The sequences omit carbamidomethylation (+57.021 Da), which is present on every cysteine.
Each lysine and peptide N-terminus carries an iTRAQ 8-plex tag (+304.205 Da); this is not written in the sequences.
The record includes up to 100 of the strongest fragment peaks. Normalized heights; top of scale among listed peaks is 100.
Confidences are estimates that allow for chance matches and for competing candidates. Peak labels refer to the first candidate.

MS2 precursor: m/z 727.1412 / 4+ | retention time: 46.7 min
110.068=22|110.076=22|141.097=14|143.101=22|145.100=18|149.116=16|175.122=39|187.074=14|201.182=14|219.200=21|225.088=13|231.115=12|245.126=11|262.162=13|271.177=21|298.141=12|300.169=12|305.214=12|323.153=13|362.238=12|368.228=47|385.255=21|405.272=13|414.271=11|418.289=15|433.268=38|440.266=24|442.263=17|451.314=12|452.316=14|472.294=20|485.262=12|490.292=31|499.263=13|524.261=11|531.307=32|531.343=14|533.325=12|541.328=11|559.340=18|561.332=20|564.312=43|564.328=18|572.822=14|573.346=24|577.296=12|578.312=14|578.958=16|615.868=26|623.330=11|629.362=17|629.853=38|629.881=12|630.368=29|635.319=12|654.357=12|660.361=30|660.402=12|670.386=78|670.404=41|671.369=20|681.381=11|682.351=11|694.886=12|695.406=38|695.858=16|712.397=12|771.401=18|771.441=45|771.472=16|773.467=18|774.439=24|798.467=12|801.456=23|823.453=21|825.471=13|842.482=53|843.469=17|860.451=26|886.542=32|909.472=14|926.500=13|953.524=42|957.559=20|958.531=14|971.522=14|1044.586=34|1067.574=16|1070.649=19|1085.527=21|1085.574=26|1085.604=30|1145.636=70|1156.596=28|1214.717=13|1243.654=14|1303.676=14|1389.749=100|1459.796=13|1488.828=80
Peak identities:
  175.122 y1
  660.361 y6
  773.467 y7
  886.542 y8
  957.559 y9
  1070.649 y10
  433.268 b1
  490.292 b2
  561.332 b3
  860.451 b8
  499.263 b9 2+
  577.296 b11 2+
  578.958 b16 3+
  245.126 y2-NH3
  671.369 b5-H2O
  405.272 a1
  533.325 a3
  110.068 imm. H
  305.214 intact tag
Sequences that fit: {"QGAAGGGGHVGLSHEDTLALLEGLVSR": 0.99}
Molecular formula: C117[13C]7H205N38[15N]O41
Theoretical neutral mass: 2904.5360 Da
Precursor error: -0.1 ppm
Matched intensity: 18%
Bonds covered: 13 of 26
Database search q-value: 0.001
Measured neutral mass: 2904.536 Da
Order not fixed by the main ion series: A4-G8, V10-G11, L12-D16, E22-S26

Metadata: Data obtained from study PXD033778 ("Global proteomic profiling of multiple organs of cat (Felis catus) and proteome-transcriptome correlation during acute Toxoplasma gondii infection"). Sample from Felis catus. Experimental condition: time: 7 days post-infection. The protease here was trypsin. Data acquired on TripleTOF 5600.